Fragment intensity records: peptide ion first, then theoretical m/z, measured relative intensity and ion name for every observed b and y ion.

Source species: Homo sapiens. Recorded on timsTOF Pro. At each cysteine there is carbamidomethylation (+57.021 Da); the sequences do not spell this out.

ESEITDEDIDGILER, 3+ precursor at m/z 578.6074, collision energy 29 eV
BEGIN PEAKS
1204.485:0.09 "b_11"
1059.532:0.12 "y_9"
930.489:0.09 "y_8"
919.353:0.22 "b_8"
815.462:0.17 "y_7"
804.326:0.18 "b_7"
702.378:0.45 "y_6"
675.283:0.08 "b_6"
638.307:0.18 "y_11++"
587.351:1.00 "y_5"
560.256:0.10 "b_5"
530.330:0.04 "y_4"
459.209:0.17 "b_4"
417.246:0.44 "y_3"
346.124:0.38 "b_3"
304.162:0.10 "y_2"
END PEAKS

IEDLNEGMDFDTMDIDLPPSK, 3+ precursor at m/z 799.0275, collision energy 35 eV
BEGIN PEAKS
1141.496:0.59 "y_20++"
1116.561:0.35 "y_10"
1017.419:0.65 "b_9"
1015.513:0.67 "y_9"
902.392:0.69 "b_8"
884.472:0.59 "y_8"
714.330:0.69 "b_6"
656.361:1.00 "y_6"
585.288:0.64 "b_5"
558.784:0.88 "y_10++"
541.334:0.22 "y_5"
508.260:0.52 "y_9++"
471.245:0.37 "b_4"
428.250:0.98 "y_4"
358.161:0.74 "b_3"
331.198:0.79 "y_3"
END PEAKS

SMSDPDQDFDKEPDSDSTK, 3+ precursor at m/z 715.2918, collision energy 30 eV
BEGIN PEAKS
1121.496:0.32 "y_10"
1028.918:0.35 "y_18++"
1006.469:0.35 "y_9"
963.398:0.93 "y_17++"
919.882:0.57 "y_16++"
862.368:0.77 "y_15++"
749.331:0.38 "y_7"
634.786:0.44 "y_11++"
537.251:0.56 "y_5"
450.219:1.00 "y_4"
421.139:0.68 "b_4"
306.112:0.26 "b_3"
219.080:0.66 "b_2"
END PEAKS

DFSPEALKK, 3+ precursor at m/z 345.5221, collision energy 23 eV
BEGIN PEAKS
685.424:0.44 "y_6"
588.372:0.45 "y_5"
459.329:0.40 "y_4"
388.292:1.00 "y_3"
343.216:0.13 "y_6++"
END PEAKS

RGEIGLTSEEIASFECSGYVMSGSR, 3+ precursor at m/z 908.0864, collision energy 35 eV
BEGIN PEAKS
1343.680:0.07 "b_13"
1256.648:0.32 "b_12"
1232.503:0.13 "y_11"
1185.611:0.67 "b_11"
1103.461:0.41 "y_10"
1093.507:0.68 "b_20++"
1072.527:0.42 "b_10"
1043.973:0.53 "b_19++"
962.441:0.68 "b_18++"
943.484:0.15 "b_9"
943.430:0.06 "y_9"
890.415:0.68 "b_16++"
856.398:0.48 "y_8"
814.442:0.36 "b_8"
810.399:0.74 "b_15++"
799.377:0.49 "y_7"
769.324:0.61 "y_14++"
727.410:0.40 "b_7"
690.290:0.49 "y_12++"
672.344:0.84 "b_13++"
636.313:0.61 "y_6"
628.828:0.62 "b_12++"
626.362:0.47 "b_6"
593.309:0.68 "b_11++"
552.234:0.67 "y_10++"
537.245:1.00 "y_5"
536.767:0.28 "b_10++"
513.278:0.41 "b_5"
406.204:0.68 "y_4"
343.172:0.41 "b_3"
319.172:0.32 "y_3"
END PEAKS

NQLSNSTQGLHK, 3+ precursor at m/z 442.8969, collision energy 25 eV
BEGIN PEAKS
971.490:0.20 "y_9"
884.458:0.15 "y_8"
770.416:0.27 "y_7"
683.383:0.21 "y_6"
644.300:0.37 "b_6"
606.820:0.42 "y_11++"
582.336:0.77 "y_5"
486.249:0.44 "y_9++"
454.277:0.47 "y_4"
443.225:0.39 "b_4"
442.733:0.39 "y_8++"
397.256:0.27 "y_3"
385.711:0.60 "y_7++"
356.193:0.25 "b_3"
291.672:0.56 "y_5++"
284.172:1.00 "y_2"
243.109:0.40 "b_2"
END PEAKS

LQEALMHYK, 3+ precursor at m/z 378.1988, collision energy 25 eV
BEGIN PEAKS
762.397:0.66 "y_6"
691.360:0.88 "y_5"
578.276:0.63 "y_4"
447.235:0.97 "y_3"
442.230:0.45 "b_4"
310.176:0.63 "y_2"
242.150:1.00 "b_2"
END PEAKS

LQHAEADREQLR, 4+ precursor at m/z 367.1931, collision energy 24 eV
BEGIN PEAKS
612.808:0.43 "y_10++"
579.289:0.36 "b_5"
545.304:0.20 "y_4"
544.278:0.71 "y_9++"
508.760:0.42 "y_8++"
461.230:0.43 "b_8++"
444.238:1.00 "y_7++"
416.262:0.34 "y_3"
408.720:0.81 "y_6++"
351.206:0.07 "y_5++"
END PEAKS

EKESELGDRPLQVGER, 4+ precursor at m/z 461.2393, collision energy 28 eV
BEGIN PEAKS
798.447:1.00 "y_7"
701.394:0.45 "y_6"
620.344:0.40 "y_11++"
603.262:0.68 "b_5"
588.310:0.50 "y_5"
571.278:0.88 "b_10++"
563.802:0.88 "y_10++"
477.778:0.96 "y_8++"
474.219:0.17 "b_4"
460.251:0.40 "y_4"
387.187:0.73 "b_3"
361.183:0.49 "y_3"
END PEAKS

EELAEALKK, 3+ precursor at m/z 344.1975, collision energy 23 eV
BEGIN PEAKS
659.409:0.39 "y_6"
588.372:0.54 "y_5"
459.329:0.86 "y_4"
388.292:0.76 "y_3"
386.750:0.82 "y_7++"
330.208:1.00 "y_6++"
275.208:0.90 "y_2"
END PEAKS

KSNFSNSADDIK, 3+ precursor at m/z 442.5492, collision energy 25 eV
BEGIN PEAKS
849.395:0.48 "y_8"
762.363:0.36 "y_7"
678.321:0.82 "b_6"
648.320:0.52 "y_6"
564.278:0.39 "b_5"
561.288:0.52 "y_5"
490.251:0.99 "y_4"
477.246:0.49 "b_4"
383.180:0.56 "b_7++"
381.685:1.00 "y_7++"
375.224:0.43 "y_3"
330.177:0.43 "b_3"
END PEAKS